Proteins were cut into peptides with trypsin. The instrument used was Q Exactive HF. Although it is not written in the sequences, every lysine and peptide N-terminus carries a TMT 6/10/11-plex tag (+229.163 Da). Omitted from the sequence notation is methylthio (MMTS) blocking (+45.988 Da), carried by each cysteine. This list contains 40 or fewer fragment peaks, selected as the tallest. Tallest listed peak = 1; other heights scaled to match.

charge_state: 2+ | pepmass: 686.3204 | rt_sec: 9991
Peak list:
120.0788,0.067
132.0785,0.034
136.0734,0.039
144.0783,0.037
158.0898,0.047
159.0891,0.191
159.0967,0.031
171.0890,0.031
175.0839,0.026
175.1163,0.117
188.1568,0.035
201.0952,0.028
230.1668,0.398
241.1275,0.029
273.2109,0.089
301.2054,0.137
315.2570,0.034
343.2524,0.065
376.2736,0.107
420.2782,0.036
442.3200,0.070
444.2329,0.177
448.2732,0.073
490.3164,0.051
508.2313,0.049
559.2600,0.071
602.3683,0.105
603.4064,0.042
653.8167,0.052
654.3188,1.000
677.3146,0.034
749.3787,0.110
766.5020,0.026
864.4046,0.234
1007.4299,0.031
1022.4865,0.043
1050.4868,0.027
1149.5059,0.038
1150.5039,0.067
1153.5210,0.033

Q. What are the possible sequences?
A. AFWDDWM[+15.9949]R - high

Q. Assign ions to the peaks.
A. 120.08 immonium F | 158.09 y1-NH3 | 159.09 immonium W | 175.12 y1 | 230.17 tag ion | 273.21 a1 | 301.21 b1 | 420.28 a2 | 444.23 y3-CH4SO | 448.27 b2 | 508.23 y3 | 559.26 y4-CH4SO | 654.32 prec-CH4SO²⁺ | 677.31 prec-H2O²⁺ | 749.38 b4 | 864.40 b5 | 1007.43 y7-CH4SO | 1022.49 a6 | 1050.49 b6

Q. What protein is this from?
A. Alpha-1,3-mannosyl-glycoprotein 2-beta-N-acetylglucosaminyltransferase (Mgat1, P27808, Mus musculus), residues 288 to 295; it is shared, with other genes numbering 1.

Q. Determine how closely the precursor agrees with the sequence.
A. The theoretical value, m/z 686.3213, yields a relative error of -1.3 ppm.

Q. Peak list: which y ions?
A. y1 and y3.

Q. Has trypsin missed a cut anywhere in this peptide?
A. No site was missed.